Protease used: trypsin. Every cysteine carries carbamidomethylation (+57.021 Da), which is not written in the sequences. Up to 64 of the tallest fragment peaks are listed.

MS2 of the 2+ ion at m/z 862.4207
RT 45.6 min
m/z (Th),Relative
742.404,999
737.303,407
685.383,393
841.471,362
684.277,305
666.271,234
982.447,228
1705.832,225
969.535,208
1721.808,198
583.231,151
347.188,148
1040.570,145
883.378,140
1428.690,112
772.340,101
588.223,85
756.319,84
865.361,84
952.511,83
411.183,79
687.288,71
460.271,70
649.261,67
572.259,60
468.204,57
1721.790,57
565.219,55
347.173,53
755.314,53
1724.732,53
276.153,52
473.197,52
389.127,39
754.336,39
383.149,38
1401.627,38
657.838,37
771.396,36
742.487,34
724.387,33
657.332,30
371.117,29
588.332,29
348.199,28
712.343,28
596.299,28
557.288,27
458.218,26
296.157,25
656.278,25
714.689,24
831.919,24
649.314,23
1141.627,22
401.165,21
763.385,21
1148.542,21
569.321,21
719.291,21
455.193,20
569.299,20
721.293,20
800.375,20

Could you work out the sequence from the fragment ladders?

Neutral mass 1722.827 Da (precursor m/z 862.4207, 2+).

Here is the y series, read from the C-terminus and starting from water plus a proton (19.018):
y2 276.153: +257.135 = a gap consistent with A + W, or E + K, or R + T
y3 347.188: +71.035 = A
y4 460.271: +113.083 = L/I
y5 588.332: +128.061 = Q
y6 685.383: +97.051 = P
y7 742.404: +57.021 = G
y8 841.471: +99.067 = V
y9 969.535: +128.064 = Q
y10 1040.570: +71.035 = A
y11 1141.627: +101.057 = T
y? 1428.690: +287.063 = a gap, not read here
The whole peptide (MH+) lies 295.14 above the last y ion, matching a gap, not read here

Reading the b ions from the N-terminus, with a proton (1.007) as the start:
b? 296.157: +295.150 = a gap, not read here
b? 411.183: +115.026 = D
b? 468.204: +57.021 = G
b? 583.231: +115.027 = D
b? 684.277: +101.046 = T
b? 755.314: +71.037 = A
b? 883.378: +128.064 = Q
b? 982.447: +99.069 = V

What the steps support is <gap 295.150>DGDTAQVGPQLA<gap 257.135>; they leave the rest open. Mass does not tell L from I, so L stands for either.

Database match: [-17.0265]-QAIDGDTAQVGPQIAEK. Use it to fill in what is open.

[-17.0265]-QAI accounts for the 295.150 gap (calc. 295.153).
EK accounts for the 257.135 gap (calc. 257.138).
Calculated mass 1722.842 Da; observed 1722.827 Da.

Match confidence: 0.99
Explained peaks: y2 (276.153), b3 (296.157), y3 (347.188), internal DGDT (389.127), internal IDGD (401.165), b4 (411.183), y4 (460.271), b5 (468.204), b6-18 (565.219), b6 (583.231), y5 (588.332), y13(2+) (657.332), y13(2+) M+1 (657.838), b7-18 (666.271), b7 (684.277), y6 (685.383), y7-18 (724.387), b8-18 (737.303), y7 (742.404), b8 (755.314), y15(2+) (771.396), y8 (841.471), b9-18 (865.361), b9 (883.378), y9-17 (952.511), y9 (969.535), b10 (982.447), y10 (1040.570), y11 (1141.627), y14 (1428.690)